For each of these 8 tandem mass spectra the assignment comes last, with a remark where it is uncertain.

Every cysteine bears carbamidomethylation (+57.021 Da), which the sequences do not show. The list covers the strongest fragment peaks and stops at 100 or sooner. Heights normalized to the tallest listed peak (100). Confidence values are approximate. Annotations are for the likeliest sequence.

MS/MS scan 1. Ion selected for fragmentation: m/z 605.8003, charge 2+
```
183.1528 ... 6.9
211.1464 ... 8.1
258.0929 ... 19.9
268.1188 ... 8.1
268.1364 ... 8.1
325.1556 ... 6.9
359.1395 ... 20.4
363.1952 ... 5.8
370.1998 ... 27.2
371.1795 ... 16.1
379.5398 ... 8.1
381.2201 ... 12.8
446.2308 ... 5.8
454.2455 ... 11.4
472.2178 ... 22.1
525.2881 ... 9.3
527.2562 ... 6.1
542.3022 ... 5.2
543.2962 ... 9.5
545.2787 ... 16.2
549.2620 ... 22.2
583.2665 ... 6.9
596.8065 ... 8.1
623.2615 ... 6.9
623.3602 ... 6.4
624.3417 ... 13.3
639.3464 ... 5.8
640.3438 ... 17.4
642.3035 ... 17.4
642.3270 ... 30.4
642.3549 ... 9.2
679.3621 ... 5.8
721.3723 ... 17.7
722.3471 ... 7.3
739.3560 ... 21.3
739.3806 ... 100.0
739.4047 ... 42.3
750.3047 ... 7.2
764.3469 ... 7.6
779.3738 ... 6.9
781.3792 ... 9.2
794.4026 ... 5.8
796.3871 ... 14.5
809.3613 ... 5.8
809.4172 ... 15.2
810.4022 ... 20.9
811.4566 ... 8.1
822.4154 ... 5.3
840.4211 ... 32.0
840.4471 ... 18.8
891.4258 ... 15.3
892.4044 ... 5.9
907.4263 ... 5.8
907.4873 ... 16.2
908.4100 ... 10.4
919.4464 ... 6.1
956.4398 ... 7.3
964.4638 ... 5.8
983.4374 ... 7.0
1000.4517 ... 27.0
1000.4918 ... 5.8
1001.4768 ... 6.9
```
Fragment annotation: {"183.1528": "a2", "211.1464": "b2", "359.1395": "int. PCT", "370.1998": "y8++", "371.1795": "b3", "472.2178": "b4", "545.2787": "y6", "549.2620": "y11++", "596.8065": "parent-H2O++", "642.3270": "y7", "722.3471": "y8-NH3", "739.3806": "y8", "822.4154": "y9-H2O", "840.4211": "y9", "983.4374": "y10-NH3", "1000.4517": "y10"}
Candidates, best first:
  LPCTPPGAGQGR | 0.99
Elemental formula: C50H83N17O16S
Theoretical neutral mass: 1209.5924 Da
Bonds covered: 6 of 11
Precursor neutral mass: 1209.586 Da

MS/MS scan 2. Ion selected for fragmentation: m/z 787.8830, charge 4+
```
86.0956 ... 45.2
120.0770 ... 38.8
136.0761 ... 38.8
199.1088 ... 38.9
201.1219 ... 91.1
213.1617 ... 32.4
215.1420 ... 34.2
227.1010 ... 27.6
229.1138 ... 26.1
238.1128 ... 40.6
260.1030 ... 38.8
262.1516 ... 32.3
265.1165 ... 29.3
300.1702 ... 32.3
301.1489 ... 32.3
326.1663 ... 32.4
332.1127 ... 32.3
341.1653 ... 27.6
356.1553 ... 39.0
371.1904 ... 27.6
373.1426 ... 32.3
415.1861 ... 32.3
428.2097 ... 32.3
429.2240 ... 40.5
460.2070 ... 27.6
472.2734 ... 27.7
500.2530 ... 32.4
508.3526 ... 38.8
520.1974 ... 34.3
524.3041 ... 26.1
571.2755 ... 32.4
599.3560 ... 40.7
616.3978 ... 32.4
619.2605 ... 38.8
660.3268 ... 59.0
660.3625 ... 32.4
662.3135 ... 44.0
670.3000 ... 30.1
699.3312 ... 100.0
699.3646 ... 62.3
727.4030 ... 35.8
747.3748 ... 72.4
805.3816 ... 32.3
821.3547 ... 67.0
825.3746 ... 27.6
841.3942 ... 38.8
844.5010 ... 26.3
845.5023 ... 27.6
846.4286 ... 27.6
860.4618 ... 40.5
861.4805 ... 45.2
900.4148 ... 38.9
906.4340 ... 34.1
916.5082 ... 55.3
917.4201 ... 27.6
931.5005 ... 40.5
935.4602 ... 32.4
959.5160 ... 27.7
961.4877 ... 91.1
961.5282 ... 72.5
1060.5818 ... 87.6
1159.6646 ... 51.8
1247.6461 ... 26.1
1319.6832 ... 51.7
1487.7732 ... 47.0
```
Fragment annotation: {"86.0956": "L/I immonium", "415.1861": "int. TPDT", "520.1974": "b5", "619.2605": "b6", "747.3748": "y7", "821.3547": "b8", "860.4618": "y8", "961.5282": "y9", "1060.5818": "y10", "1159.6646": "y11", "1319.6832": "y12", "1487.7732": "y14"}
Candidates, best first:
  MGMEAVMALLEATPDTPACVVTLSGNQSVR | 0.90
Elemental formula: C131H222N36O45S4
Theoretical neutral mass: 3147.5073 Da
Bonds covered: 10 of 29
Precursor neutral mass: 3147.503 Da

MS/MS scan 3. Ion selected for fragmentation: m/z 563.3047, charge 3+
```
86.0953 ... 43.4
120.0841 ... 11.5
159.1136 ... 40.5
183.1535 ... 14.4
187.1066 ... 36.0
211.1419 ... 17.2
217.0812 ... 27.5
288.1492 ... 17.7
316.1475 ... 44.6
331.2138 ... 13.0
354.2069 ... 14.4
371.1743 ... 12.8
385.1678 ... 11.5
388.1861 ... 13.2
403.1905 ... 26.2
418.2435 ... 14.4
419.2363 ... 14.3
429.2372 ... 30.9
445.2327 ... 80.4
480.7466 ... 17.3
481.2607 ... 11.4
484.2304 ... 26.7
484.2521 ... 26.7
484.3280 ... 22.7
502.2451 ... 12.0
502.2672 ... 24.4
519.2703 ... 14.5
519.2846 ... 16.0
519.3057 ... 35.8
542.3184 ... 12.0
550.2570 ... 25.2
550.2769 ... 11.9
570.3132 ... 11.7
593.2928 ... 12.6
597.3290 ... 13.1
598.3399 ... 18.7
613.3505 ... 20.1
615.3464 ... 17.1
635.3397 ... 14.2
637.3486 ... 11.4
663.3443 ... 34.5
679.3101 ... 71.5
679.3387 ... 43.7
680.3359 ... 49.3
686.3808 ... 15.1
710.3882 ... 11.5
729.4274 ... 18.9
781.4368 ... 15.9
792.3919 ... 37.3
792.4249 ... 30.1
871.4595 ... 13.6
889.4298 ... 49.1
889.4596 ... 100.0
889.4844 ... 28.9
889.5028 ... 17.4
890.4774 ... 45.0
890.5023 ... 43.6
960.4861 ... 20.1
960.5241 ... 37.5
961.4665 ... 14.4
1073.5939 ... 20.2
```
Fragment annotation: {"86.0953": "L/I immonium", "159.1136": "a2", "187.1066": "b2", "211.1419": "int. PL", "217.0812": "int. TD", "288.1492": "b3", "316.1475": "int. VTD", "331.2138": "y3", "371.1743": "int. PLC", "385.1678": "b4-H2O", "388.1861": "y7-NH3++", "418.2435": "y4", "445.2327": "y8++", "480.7466": "y9++", "484.2304": "b5-H2O", "502.2451": "b5", "502.2672": "y5-NH3", "519.2846": "y5", "597.3290": "b6-H2O", "615.3464": "b6", "679.3101": "y6", "781.4368": "b8-H2O", "792.3919": "y7", "792.4249": "y15-NH3++", "871.4595": "y8-H2O", "889.4596": "y8", "960.4861": "y9", "1073.5939": "y10"}
Candidates, best first:
  SVTDVIIAPLCTSVGR | 0.99
Elemental formula: C72H126N20O24S
Theoretical neutral mass: 1686.8975 Da
Bonds covered: 11 of 15
Precursor neutral mass: 1686.892 Da

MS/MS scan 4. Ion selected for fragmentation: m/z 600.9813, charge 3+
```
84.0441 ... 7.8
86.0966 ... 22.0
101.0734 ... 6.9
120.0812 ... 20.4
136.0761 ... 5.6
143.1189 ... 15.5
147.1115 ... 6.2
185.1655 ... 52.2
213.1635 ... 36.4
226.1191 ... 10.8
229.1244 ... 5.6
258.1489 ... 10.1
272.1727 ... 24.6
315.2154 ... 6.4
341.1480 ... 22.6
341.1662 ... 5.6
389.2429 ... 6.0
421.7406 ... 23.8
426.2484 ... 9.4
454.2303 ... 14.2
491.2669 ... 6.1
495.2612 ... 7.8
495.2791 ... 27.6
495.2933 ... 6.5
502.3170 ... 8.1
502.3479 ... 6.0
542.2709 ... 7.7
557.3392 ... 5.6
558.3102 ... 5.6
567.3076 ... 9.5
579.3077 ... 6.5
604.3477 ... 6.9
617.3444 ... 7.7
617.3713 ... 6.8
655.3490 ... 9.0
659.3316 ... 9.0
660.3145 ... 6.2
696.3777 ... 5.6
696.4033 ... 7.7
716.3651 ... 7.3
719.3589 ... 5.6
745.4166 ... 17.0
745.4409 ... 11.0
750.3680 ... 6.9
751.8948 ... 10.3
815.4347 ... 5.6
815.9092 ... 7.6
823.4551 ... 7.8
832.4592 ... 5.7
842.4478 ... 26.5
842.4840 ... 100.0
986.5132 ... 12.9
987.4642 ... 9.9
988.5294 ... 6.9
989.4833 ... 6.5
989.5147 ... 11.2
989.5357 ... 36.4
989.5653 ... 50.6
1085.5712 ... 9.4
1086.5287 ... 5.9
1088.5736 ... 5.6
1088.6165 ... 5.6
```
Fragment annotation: {"84.0441": "E-H2O immonium", "86.0966": "L/I immonium", "120.0812": "F immonium", "136.0761": "Y immonium", "147.1115": "y1", "226.1191": "b2", "258.1489": "y2-H2O", "389.2429": "y3", "495.2933": "y8++", "502.3170": "y4", "745.4409": "y6", "989.5653": "y8"}
Candidates, best first:
  QPYYYPPFDKIIEK | 0.90
Elemental formula: C89H125N17O23
Theoretical neutral mass: 1799.9134 Da
Bonds covered: 6 of 13
Precursor neutral mass: 1799.922 Da

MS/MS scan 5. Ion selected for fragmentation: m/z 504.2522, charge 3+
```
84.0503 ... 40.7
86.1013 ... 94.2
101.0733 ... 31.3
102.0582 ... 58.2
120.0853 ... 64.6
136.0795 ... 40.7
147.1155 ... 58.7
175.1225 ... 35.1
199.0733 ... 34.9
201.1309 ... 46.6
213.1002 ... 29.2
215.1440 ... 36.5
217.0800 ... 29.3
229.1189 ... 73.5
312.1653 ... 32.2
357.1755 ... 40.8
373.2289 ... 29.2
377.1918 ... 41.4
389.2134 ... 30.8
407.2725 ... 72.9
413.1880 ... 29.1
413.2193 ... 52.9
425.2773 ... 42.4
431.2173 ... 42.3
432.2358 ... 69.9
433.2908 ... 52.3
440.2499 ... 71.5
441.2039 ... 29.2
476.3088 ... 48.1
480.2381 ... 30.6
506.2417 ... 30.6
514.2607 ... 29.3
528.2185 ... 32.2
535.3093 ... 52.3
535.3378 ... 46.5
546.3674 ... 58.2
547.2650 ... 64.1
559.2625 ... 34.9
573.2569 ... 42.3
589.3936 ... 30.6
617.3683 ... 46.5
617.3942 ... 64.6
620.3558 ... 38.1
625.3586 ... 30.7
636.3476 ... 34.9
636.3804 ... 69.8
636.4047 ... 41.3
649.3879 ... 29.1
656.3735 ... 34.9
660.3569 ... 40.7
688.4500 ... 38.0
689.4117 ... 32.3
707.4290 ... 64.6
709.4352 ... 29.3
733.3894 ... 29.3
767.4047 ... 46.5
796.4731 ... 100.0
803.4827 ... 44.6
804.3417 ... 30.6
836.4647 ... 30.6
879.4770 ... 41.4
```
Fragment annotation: {"101.0733": "Q immonium", "102.0582": "a1", "120.0853": "F immonium", "147.1155": "y1", "199.0733": "b2-H2O", "312.1653": "b3-H2O", "407.2725": "y3", "431.2173": "b4", "535.3378": "y4", "636.3804": "y5", "689.4117": "y6-H2O", "707.4290": "y6", "804.3417": "b7", "836.4647": "y7"}
Candidates, best first:
  ESLTEDEATQFLK | 0.90
Elemental formula: C65H103N15O26
Theoretical neutral mass: 1509.7199 Da
Bonds covered: 7 of 12
Precursor neutral mass: 1509.735 Da

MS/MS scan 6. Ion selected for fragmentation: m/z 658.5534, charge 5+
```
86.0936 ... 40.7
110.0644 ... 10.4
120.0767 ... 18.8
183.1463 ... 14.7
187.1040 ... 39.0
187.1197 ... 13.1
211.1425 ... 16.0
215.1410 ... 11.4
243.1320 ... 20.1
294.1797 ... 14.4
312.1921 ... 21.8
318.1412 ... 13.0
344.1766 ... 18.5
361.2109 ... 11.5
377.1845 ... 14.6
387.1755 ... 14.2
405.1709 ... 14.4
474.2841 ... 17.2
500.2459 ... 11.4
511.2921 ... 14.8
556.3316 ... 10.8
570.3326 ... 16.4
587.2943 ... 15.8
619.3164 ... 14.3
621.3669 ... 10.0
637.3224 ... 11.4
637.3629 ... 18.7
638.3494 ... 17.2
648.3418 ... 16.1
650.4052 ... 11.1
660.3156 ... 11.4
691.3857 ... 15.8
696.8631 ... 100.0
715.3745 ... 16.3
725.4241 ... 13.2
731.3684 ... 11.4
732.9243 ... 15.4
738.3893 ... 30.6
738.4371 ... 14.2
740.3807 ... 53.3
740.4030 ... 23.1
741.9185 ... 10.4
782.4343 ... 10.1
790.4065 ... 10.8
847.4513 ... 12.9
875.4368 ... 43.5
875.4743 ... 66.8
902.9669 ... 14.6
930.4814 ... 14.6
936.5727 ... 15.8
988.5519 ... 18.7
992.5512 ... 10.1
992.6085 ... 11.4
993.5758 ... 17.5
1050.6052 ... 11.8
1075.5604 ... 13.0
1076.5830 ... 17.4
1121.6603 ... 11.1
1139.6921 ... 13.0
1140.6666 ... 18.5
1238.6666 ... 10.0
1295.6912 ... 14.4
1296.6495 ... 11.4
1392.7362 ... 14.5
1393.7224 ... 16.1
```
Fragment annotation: {"86.0936": "L/I immonium", "187.1040": "a2", "312.1921": "int. PLT", "344.1766": "y2-NH3", "474.2841": "y3", "621.3669": "b6-H2O", "637.3629": "y4", "648.3418": "y10++", "696.8631": "y11++", "725.4241": "b14-NH3++", "731.3684": "y12-H2O++", "738.3893": "y5", "740.3807": "y12++", "847.4513": "y14++", "875.4368": "y6", "902.9669": "y15-H2O++", "988.5519": "y7", "1050.6052": "b10", "1075.5604": "y8", "1238.6666": "y9", "1392.7362": "y11"}
Candidates, best first:
  DVPLTIKDPAVGFLETISPGYSIHTYLWR | 0.90
Elemental formula: C155H234N36O43
Theoretical neutral mass: 3287.7231 Da
Bonds covered: 12 of 28
Precursor neutral mass: 3287.731 Da

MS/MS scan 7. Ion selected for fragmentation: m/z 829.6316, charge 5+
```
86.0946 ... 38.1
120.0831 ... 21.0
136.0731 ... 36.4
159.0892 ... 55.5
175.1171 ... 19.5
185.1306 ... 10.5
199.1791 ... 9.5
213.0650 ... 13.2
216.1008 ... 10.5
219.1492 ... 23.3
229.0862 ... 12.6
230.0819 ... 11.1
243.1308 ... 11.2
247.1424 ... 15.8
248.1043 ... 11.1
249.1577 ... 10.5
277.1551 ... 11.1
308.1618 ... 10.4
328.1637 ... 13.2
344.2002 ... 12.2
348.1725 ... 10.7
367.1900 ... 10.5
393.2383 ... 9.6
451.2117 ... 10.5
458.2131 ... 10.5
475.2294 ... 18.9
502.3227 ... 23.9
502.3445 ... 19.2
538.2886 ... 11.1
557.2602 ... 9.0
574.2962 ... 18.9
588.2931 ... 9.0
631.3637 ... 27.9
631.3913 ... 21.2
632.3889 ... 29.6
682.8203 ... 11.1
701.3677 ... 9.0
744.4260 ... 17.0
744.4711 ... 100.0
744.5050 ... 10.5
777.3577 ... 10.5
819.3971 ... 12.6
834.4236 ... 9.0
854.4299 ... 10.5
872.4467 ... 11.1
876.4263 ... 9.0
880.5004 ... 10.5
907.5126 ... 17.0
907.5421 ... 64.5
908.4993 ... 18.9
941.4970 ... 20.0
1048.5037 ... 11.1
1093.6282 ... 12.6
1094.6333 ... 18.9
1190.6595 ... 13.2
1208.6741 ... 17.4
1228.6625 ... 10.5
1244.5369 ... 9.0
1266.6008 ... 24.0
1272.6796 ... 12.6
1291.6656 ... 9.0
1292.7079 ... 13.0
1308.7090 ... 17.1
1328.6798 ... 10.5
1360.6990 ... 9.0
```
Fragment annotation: {"86.0946": "L/I immonium", "120.0831": "F immonium", "136.0731": "Y immonium", "159.0892": "W immonium", "175.1171": "y1", "219.1492": "a2", "247.1424": "b2", "328.1637": "int. NNV", "475.2294": "b4", "502.3445": "y4", "574.2962": "b5", "744.4711": "y6", "907.5126": "y7", "1291.6656": "y10-NH3", "1308.7090": "y10", "1328.6798": "b24-NH3++"}
Candidates, best first:
  VFNNVLLQQTQHLDSHGEPTITSLYTNWYLETLLR | 0.60
  another sequence or form | 0.40
Precursor neutral mass: 4143.122 Da

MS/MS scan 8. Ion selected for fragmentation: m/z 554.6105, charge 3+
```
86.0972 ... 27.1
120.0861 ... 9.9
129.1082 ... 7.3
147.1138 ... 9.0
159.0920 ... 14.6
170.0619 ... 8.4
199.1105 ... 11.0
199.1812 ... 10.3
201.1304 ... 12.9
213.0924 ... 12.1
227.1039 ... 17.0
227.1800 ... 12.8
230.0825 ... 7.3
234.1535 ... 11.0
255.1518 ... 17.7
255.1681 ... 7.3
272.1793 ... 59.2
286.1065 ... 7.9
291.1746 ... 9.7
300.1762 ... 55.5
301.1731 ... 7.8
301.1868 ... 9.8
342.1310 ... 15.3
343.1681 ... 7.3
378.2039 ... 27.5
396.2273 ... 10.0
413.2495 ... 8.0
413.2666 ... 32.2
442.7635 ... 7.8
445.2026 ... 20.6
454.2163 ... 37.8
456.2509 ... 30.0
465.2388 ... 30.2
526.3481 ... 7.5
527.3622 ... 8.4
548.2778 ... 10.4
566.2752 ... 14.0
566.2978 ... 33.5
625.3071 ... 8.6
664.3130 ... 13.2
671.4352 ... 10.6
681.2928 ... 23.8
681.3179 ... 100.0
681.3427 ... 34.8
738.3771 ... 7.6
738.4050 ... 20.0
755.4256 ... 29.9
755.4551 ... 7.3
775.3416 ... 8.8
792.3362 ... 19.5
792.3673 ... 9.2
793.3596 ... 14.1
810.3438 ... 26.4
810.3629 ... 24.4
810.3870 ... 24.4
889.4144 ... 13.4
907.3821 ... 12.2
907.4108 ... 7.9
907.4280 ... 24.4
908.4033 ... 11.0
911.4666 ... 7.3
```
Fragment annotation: {"86.0972": "L/I immonium", "147.1138": "y1", "159.0920": "W immonium", "272.1793": "a2", "291.1746": "y3", "300.1762": "b2", "342.1310": "int. DPE", "343.1681": "int. LND", "378.2039": "y4", "413.2495": "b3", "445.2026": "y9-H2O++", "454.2163": "y9++", "456.2509": "int. LLND", "465.2388": "y5", "526.3481": "b4", "548.2778": "y6-H2O", "566.2752": "y6", "681.2928": "y7", "738.3771": "y14++", "755.4256": "b6", "792.3362": "y8-H2O", "810.3438": "y8", "889.4144": "y9-H2O", "907.4108": "y9"}
Candidates, best first:
  WLLLNDPEDTSSGSK | 0.99
Elemental formula: C72H112N18O27
Theoretical neutral mass: 1660.7944 Da
Bonds covered: 12 of 14
Precursor neutral mass: 1660.810 Da

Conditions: The sample analysed here came from Homo sapiens. Human dermal fibroblast proteome digested, analysed without prefractionation on a two-meter-long monolithic silica C18 capillary column coupled to a TripleTOF 5600; searched with ProteinPilot, X!Tandem and Comet at 1% FDR. The proteins underwent trypsin digestion. Instrument for these spectra: TripleTOF 5600.